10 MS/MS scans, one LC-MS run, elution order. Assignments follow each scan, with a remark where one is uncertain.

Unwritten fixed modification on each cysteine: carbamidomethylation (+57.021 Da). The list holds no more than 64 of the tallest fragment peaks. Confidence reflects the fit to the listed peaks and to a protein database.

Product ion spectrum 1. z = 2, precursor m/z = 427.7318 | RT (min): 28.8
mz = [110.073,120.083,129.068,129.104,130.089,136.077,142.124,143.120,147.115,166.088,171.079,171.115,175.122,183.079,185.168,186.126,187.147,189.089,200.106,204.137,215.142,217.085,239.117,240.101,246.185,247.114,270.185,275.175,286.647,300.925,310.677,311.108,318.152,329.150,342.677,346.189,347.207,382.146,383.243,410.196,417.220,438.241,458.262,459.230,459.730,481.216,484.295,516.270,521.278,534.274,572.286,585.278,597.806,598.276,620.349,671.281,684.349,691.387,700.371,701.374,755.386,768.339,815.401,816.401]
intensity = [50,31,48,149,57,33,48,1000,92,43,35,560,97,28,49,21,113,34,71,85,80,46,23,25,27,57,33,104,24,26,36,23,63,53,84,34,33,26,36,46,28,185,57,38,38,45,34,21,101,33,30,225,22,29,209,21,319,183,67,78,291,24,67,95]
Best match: VAVM[Oxidation]YAGK (0.99)
Formula: C38H63N9O11S
Peak annotations: 129.068 is internal AG, 129.104 is y1-H2O, 130.089 is y1-NH3, 136.077 is imm. Y, 143.120 is a2, 147.115 is y1, 171.115 is b2, 186.126 is y2-H2O, 204.137 is y2, 247.114 is internal VM[Oxidation], 270.185 is b3, 275.175 is y3, 310.677 is y6-CH4SO 2+, 311.108 is internal M[Oxidation]Y, 318.152 is internal AVM[Oxidation], 342.677 is y6 2+, 382.146 is internal M[Oxidation]YA, 417.220 is b4, 438.241 is y4, 481.216 is internal AVM[Oxidation]Y, 521.278 is y5-CH4SO, 585.278 is y5, 620.349 is y6-CH4SO, 684.349 is y6, 691.387 is y7-CH4SO, 755.386 is y7

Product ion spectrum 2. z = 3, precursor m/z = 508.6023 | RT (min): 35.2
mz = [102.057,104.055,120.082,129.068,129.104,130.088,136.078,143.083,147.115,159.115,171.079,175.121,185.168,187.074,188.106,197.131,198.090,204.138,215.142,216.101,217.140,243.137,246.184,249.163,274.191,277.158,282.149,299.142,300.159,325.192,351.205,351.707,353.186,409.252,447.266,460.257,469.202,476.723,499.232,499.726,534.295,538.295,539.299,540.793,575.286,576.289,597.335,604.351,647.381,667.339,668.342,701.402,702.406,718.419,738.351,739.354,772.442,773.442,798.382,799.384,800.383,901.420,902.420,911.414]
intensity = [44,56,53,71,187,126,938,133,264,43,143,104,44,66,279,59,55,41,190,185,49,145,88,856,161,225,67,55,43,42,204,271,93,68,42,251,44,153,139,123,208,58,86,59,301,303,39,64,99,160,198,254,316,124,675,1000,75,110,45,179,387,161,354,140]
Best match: NSELAGKEFTAATGK (0.90)
Formula: C65H106N18O24
Peak annotations: 120.082 is imm. F, 130.088 is y1-NH3, 147.115 is y1, 204.138 is y2, 540.793 is y11 2+, 597.335 is y12 2+

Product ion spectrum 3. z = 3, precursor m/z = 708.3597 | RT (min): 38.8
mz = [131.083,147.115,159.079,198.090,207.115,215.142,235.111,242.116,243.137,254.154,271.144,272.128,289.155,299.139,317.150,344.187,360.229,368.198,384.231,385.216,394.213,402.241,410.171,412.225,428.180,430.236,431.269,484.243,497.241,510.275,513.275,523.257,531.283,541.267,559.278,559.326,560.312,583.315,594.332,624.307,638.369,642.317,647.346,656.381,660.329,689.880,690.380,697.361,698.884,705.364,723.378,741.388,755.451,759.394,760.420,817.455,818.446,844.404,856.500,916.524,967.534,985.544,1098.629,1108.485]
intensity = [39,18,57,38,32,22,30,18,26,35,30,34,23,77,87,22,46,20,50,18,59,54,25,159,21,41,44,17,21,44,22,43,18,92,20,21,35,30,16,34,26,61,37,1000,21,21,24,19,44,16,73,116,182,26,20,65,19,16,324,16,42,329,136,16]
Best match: AYEPM[Oxidation]KEGADVVGISPTGTGK (0.90)
Formula: C91H147N23O33S
Peak annotations: 147.115 is y1, 207.115 is a2, 235.111 is b2, 560.312 is y6, 647.346 is y7, 817.455 is y9, 916.524 is y10, 1108.485 is b10
Apparently also in the isolation window: GTGTLETVPGAAGGVK, 2+, precursor 707.89. Ions: 159.079 is b2, 317.150 is b4, 360.229 is y4, 430.236 is b5, 431.269 is y5, 559.278 is b6, 559.326 is y7, 656.381 is y8, 660.329 is b7, 755.451 is y9, 856.500 is y10, 985.544 is y11, 1098.629 is y12

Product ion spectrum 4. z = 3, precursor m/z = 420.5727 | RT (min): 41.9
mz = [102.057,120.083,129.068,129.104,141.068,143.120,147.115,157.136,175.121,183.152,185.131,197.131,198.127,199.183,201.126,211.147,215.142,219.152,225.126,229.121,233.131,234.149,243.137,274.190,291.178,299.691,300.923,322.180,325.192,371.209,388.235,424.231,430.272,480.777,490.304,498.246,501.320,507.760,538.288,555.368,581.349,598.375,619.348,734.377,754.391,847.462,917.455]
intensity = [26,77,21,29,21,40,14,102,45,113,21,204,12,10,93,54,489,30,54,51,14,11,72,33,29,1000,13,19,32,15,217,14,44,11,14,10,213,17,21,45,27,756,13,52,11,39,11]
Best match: AIDLLDEAGSKK (0.90)
Formula: C54H94N14O20
Peak annotations: 102.057 is imm. E, 129.104 is y1-H2O, 147.115 is y1, 157.136 is a2, 185.131 is b2, 424.231 is y8 2+, 480.777 is y9 2+, 490.304 is y5, 538.288 is y10 2+, 619.348 is y6, 734.377 is y7, 847.462 is y8

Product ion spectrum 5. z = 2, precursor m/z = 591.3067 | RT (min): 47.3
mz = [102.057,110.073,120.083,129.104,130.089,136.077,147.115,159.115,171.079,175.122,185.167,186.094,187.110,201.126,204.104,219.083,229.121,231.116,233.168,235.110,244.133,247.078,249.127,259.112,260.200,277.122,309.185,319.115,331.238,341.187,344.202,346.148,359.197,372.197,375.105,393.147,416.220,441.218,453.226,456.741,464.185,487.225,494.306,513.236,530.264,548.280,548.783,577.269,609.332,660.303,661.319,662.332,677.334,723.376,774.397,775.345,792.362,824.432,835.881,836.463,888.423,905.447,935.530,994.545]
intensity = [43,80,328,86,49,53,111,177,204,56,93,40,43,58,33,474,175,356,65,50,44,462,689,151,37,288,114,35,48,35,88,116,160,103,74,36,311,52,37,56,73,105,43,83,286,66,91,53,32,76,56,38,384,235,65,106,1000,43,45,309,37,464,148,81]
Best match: DMVINDYAIK (0.99)
Formula: C52H84N12O17S
Peak annotations: 129.104 is y1-H2O, 130.089 is y1-NH3, 136.077 is imm. Y, 147.115 is y1, 219.083 is a2, 247.078 is b2, 260.200 is y2, 331.238 is y3, 344.202 is internal MVI, 346.148 is b3, 393.147 is internal NDY, 441.218 is b4-H2O, 464.185 is internal NDYA, 494.306 is y4, 609.332 is y5, 723.376 is y6, 836.463 is y7, 935.530 is y8
Apparently also in the isolation window: EFIDFNGPDK, 2+, precursor 591.29. Ions: 277.122 is b2, 359.197 is y3, 416.220 is y4, 530.264 is y5, 677.334 is y6, 792.362 is y7, 905.447 is y8

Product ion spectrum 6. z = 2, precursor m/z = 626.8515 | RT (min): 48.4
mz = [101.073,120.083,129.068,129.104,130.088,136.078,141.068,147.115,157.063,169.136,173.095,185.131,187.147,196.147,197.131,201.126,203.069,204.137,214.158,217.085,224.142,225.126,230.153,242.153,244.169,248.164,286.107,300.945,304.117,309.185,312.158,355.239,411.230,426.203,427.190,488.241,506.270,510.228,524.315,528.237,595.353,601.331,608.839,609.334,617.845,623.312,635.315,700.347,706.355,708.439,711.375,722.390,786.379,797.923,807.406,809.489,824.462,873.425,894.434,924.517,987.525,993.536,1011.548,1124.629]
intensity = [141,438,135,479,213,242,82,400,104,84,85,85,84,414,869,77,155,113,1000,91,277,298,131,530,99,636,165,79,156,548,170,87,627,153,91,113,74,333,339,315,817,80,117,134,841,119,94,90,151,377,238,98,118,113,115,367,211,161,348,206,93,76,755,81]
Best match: QLSDTIALYTK (0.99)
Formula: C56H93N13O19
Peak annotations: 101.073 is a1, 129.104 is y1-H2O, 130.088 is y1-NH3, 136.078 is imm. Y, 147.115 is y1, 185.131 is internal IA, 201.126 is internal LS, 203.069 is internal SD, 214.158 is a2, 217.085 is internal DT, 224.142 is b2-H2O, 225.126 is b2-NH3, 230.153 is y2-H2O, 242.153 is b2, 248.164 is y2, 286.107 is internal SDT-H2O, 304.117 is internal SDT, 312.158 is b3-NH3, 411.230 is y3, 426.203 is b4-H2O, 427.190 is b4-NH3, 524.315 is y4, 528.237 is b5-NH3, 595.353 is y5, 617.845 is precursor-H2O 2+, 708.439 is y6, 711.375 is b7-H2O, 809.489 is y7, 824.462 is b8-H2O, 924.517 is y8, 987.525 is b9-H2O, 993.536 is y9-H2O, 1011.548 is y9, 1124.629 is y10

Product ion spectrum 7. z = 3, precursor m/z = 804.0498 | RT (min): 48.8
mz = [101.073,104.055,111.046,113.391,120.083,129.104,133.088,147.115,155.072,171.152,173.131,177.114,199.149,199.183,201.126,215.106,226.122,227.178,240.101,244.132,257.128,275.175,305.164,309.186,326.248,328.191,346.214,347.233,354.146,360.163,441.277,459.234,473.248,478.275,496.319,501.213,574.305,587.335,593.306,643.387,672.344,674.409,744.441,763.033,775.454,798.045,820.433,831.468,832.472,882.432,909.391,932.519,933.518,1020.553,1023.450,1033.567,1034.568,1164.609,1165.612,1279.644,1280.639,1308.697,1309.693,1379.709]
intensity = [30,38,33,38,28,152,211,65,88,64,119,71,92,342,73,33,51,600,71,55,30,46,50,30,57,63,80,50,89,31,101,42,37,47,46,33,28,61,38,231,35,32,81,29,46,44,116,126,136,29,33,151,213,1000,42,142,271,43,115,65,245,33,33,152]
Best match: QQNFENMELTHNYGEIDKLS (0.60); or something else (0.40)
Peak annotations: 101.073 is a1, 104.055 is imm. M, 120.083 is imm. F, 201.126 is y2-H2O, 240.101 is b2-NH3, 257.128 is b2, 347.233 is y3, 354.146 is b3-NH3, 501.213 is b4-NH3, 798.045 is precursor-H2O 3+, 882.432 is y15 2+, 909.391 is b15-H2O 2+, 1023.450 is b17-H2O 2+

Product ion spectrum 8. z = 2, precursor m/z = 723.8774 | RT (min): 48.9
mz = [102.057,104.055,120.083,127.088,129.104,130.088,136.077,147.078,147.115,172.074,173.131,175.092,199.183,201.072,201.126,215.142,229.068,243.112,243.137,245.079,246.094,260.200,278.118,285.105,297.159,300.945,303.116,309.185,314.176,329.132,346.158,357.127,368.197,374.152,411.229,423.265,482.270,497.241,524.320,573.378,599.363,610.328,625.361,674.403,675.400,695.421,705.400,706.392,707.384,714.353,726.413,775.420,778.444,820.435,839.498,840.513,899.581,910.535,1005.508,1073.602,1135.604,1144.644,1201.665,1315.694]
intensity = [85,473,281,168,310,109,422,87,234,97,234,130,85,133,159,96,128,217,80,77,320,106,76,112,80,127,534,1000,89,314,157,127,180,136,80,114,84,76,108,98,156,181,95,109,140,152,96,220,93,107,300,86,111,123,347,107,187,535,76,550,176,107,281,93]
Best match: MNGAYALTTTYIK (0.99)
Formula: C65H103N15O20S
Peak annotations: 104.055 is imm. M, 129.104 is y1-H2O, 130.088 is y1-NH3, 136.077 is imm. Y, 147.115 is y1, 172.074 is internal NG, 215.142 is internal LT, 229.068 is b2-NH3, 243.112 is internal NGA, 246.094 is b2, 260.200 is y2, 285.105 is b3-H2O, 303.116 is b3, 346.158 is a4, 357.127 is b4-NH3, 374.152 is b4, 423.265 is y3, 625.361 is y5, 726.413 is y6, 839.498 is y7, 910.535 is y8, 1073.602 is y9, 1144.644 is y10, 1201.665 is y11

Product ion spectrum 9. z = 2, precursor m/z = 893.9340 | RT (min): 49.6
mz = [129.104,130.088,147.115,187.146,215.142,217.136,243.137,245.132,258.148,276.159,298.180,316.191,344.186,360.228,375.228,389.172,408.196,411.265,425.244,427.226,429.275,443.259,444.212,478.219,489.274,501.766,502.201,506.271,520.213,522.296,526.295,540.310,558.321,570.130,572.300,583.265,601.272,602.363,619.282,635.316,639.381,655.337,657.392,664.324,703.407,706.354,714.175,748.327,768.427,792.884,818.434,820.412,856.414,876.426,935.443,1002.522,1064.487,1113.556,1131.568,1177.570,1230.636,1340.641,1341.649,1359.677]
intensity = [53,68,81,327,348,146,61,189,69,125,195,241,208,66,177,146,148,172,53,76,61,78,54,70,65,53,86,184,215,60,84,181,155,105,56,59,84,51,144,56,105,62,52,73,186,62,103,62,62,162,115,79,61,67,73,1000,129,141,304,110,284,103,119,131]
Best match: TTPFYIEDGVSVSDEK (0.90)
Formula: C79H119N17O30
Peak annotations: 129.104 is y1-H2O, 130.088 is y1-NH3, 147.115 is y1, 258.148 is y2-H2O, 276.159 is y2, 478.219 is y4, 664.324 is y6, 792.884 is y14 2+, 820.412 is y8, 935.443 is y9, 1064.487 is y10, 1177.570 is y11, 1340.641 is y12, 1341.649 is y12 13C

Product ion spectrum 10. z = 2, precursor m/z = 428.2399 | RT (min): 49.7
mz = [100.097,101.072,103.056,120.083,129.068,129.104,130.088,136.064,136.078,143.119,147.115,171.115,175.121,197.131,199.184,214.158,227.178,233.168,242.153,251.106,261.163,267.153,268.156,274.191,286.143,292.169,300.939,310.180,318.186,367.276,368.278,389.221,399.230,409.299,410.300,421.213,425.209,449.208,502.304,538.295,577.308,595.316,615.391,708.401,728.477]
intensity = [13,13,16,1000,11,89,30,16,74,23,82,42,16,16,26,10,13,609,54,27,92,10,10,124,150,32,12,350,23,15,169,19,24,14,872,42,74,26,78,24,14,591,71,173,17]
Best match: FLGLDYK (0.99)
Formula: C42H62N8O11
Peak annotations: 120.083 is imm. F, 129.104 is y1-H2O, 130.088 is y1-NH3, 136.078 is imm. Y, 143.119 is internal LG-CO, 147.115 is y1, 171.115 is internal LG, 233.168 is a2, 261.163 is b2, 286.143 is internal GLD, 292.169 is y2-H2O, 310.180 is y2, 318.186 is b3, 399.230 is internal LGLD, 425.209 is y3, 449.208 is internal GLDY, 538.295 is y4, 577.308 is y5-H2O, 595.316 is y5, 708.401 is y6

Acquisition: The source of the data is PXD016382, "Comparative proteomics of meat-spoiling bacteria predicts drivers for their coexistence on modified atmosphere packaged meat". Protease: trypsin. Fragmentation was carried out by HCD, with Q Exactive HF-X as the instrument.